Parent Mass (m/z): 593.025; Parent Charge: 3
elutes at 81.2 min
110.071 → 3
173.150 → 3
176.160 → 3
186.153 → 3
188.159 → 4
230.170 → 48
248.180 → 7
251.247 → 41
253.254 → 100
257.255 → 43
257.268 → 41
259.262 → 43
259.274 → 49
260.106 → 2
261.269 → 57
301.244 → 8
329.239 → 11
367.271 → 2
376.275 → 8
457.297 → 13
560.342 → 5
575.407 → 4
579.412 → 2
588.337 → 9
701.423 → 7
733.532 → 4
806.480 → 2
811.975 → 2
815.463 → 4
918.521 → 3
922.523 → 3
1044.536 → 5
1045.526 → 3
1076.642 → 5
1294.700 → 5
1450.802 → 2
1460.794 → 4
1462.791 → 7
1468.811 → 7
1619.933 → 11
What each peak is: y1 = 376.275, y2 = 733.532, y2++ = 367.271, y5 = 1076.642, b1 = 329.239, b2 = 457.297, b3 = 588.337, b4 = 701.423, b5 = 815.463, b7 = 1044.536, a1 = 301.244, a3 = 560.342, whole tag = 230.170
Call: (+229.16)-VQMINNDK(+229.16)K(+229.16) (fairly confident)
Calculated monoisotopic mass: 1776.0536 Da
Explained intensity: 22%
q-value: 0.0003
Protein: Coatomer subunit delta (MGAL_10B042941, A0A8B6E248)
Protein positions: 335-343

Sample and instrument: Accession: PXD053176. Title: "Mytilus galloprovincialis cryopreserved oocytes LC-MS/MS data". The sample was taken from Mytilus galloprovincialis. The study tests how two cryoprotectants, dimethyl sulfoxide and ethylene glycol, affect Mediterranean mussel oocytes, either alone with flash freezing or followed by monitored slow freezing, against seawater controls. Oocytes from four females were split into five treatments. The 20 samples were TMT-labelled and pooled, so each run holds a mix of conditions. The sample: material: oocytes; multiplexed conditions: seawater control, DMSO 1.5 M, ethylene glycol 1.5 M, each cryoprotectant with flash freezing or monitored slow freezing; fraction: 7. Proteins were proteolysed with trypsin. The instrument used was LTQ Orbitrap Elite.